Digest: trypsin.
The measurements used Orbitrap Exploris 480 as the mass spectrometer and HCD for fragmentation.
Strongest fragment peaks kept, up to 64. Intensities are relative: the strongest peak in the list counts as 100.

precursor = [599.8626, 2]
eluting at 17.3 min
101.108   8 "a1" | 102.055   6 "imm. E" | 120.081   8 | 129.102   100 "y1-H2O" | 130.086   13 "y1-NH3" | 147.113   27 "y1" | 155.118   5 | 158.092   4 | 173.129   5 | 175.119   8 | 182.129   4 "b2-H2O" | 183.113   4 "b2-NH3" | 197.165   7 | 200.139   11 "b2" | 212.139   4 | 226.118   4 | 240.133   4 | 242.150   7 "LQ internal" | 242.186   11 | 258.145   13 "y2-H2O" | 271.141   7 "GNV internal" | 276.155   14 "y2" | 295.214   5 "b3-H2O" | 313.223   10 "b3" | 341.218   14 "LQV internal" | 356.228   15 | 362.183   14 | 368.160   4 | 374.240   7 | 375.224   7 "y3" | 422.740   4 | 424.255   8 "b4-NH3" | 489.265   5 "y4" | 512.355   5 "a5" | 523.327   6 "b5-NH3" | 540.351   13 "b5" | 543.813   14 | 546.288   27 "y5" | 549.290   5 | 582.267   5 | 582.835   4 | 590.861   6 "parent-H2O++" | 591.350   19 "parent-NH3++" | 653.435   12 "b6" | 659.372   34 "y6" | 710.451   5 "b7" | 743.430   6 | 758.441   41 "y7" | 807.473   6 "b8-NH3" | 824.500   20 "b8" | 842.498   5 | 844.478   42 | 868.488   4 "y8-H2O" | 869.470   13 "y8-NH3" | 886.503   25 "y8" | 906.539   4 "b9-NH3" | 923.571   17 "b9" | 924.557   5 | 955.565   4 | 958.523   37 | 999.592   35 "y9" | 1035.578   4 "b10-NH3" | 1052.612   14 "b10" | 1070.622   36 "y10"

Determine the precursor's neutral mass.
1197.711 Da. Working: subtract the proton mass 1.00728 from the m/z, then multiply by 2.

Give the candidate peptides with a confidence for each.
KALQVIGNVEK
Confidence: very high

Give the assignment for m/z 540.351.
It is b5 at m/z 540.351: the first 5 residues (KALQV), charge 1+.

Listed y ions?
y1, y2, y3, y4, y5, y6, y7, y8, y9 and y10.